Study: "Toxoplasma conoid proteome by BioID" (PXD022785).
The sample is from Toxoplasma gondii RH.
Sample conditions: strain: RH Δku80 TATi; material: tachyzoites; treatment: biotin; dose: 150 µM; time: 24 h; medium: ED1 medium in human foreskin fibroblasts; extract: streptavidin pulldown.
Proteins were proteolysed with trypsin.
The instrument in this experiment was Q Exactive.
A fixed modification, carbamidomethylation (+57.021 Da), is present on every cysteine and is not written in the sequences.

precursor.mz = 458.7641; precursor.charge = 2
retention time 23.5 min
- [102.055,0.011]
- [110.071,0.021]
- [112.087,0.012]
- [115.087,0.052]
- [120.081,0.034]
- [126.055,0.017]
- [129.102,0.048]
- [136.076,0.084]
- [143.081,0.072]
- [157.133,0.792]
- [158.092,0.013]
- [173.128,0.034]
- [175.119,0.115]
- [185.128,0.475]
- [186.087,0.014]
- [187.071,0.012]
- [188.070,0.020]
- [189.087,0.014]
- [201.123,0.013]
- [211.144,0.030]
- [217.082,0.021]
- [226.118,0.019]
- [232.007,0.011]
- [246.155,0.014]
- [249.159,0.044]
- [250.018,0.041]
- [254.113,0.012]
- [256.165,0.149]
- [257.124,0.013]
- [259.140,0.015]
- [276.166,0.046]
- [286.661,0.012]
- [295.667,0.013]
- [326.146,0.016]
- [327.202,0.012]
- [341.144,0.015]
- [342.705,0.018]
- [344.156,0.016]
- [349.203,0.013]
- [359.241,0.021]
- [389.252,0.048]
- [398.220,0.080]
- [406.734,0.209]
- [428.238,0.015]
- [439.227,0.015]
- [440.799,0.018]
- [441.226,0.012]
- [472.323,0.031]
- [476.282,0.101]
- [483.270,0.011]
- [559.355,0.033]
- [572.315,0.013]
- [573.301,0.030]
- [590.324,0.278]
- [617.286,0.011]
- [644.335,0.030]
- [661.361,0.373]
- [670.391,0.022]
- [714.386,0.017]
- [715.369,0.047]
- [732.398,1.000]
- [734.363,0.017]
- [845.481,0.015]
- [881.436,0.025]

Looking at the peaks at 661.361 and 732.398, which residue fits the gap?
That is a gap of 71.037, so it matches alanine (A) (residue mass 71.037).

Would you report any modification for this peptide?
No.

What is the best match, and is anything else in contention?
#1 ALAANSITR	very strong

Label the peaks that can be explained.
imm. R-NH3 at 112.09 | internal AA-CO at 115.09 | internal AA at 143.08 | a(2) at 157.13 | y(1)-NH3 at 158.09 | internal SI-CO at 173.13 | y(1) at 175.12 | b(2) at 185.13 | internal AN at 186.09 | internal SI at 201.12 | b(3) at 256.17 | internal AAN at 257.12 | y(2)-NH3 at 259.14 | y(2) at 276.17 | y(5)-H2O(2+) at 286.66 | y(5)(2+) at 295.67 | b(4) at 327.20 | internal AANS at 344.16 | y(3) at 389.25 | y(4) at 476.28 | y(5)-H2O at 572.32 | y(5)-NH3 at 573.30 | y(5) at 590.32 | y(6)-NH3 at 644.34 | y(6) at 661.36 | y(7)-H2O at 714.39 | y(7)-NH3 at 715.37 | y(7) at 732.40 | y(8) at 845.48

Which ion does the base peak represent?
m/z 732.398 corresponds to y(7), i.e. the last 7 residues (AANSITR), charge 1+.

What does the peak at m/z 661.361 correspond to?
At m/z 661.361: y(6), corresponding to the last 6 residues (ANSITR), charge 1+.

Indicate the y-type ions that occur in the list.
y1, y2, y3, y4, y5, y6, y7 and y8.